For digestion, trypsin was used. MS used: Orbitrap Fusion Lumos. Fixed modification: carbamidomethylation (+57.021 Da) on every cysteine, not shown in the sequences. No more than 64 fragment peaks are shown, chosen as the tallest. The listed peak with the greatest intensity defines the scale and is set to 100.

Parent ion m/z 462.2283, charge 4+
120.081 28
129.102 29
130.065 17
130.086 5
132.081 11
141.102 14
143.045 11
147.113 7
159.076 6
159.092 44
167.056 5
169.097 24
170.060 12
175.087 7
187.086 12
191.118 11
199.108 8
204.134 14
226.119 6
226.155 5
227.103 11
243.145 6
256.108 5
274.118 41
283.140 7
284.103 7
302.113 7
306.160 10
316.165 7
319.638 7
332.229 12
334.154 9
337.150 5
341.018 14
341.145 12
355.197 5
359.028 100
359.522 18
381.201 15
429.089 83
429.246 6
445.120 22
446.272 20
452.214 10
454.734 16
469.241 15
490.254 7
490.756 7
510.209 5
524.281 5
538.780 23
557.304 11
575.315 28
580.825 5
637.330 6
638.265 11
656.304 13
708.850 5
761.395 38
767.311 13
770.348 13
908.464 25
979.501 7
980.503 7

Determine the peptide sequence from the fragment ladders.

Given a precursor m/z of 462.2283 and a charge of 4+, the neutral mass equals 1844.884 Da.

The y ladder begins at 19.018 (water plus a proton) and is read from the C-terminus:
y1 147.113: +128.095 = K
y2 204.134: +57.021 = G
y3 332.229: +128.095 = K
y4 446.272: +114.043 = N
y5 575.315: +129.043 = E
y6 761.395: +186.080 = W
y7 908.464: +147.069 = F
y8 979.501: +71.037 = A
From the last y ion up to MH+: 866.39 = a gap that this step does not resolve

Reading the b ions from the N-terminus, with a proton (1.007) as the start:
b2 302.113: +301.106 = tentatively D + W, order unknown
b 656.304: +354.191 = a gap that this step does not resolve
b 770.348: +114.044 = N

Given the precursor mass, the b ion at 770.348 and the y ion at 979.501 break bonds that are 97.05 apart: P

Sequence with mass gaps: {301.106}{354.191}NPAFWENKGK.

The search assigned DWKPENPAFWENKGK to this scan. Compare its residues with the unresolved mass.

- DW: calculated 301.106, observed 301.106
- KPE: calculated 354.190, observed 354.191
The whole peptide comes to 1844.885 Da, against 1844.884 measured.

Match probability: 0.99
What each peak is:
120.081  Imm-F
129.102  y1-H2O
130.086  y1-NH3
141.102  int(PA-CO)
147.113  y1
159.092  Imm-W
169.097  int(PA)
199.108  int(PE-CO)
204.134  y2
226.155  int(KP)
227.103  int(PE)
243.145  int(NK)
274.118  a2
283.140  int(NPA)
284.103  b2-H2O
302.113  b2
306.160  int(FW-CO)
316.165  int(PAF)
332.229  y3
334.154  int(FW)
341.145  int(PEN)
355.197  int(KPE)
359.522  y9 3+
381.201  y6 2+
429.246  y4-NH3
446.272  y4
454.734  y7 2+
469.241  int(KPEN)
490.254  y8 2+
490.756  y8 2+ isotope
538.780  y9 2+
557.304  y5-H2O
575.315  y5
656.304  b5
708.850  y12 2+
761.395  y6
770.348  b6
908.464  y7
979.501  y8
980.503  y8 isotope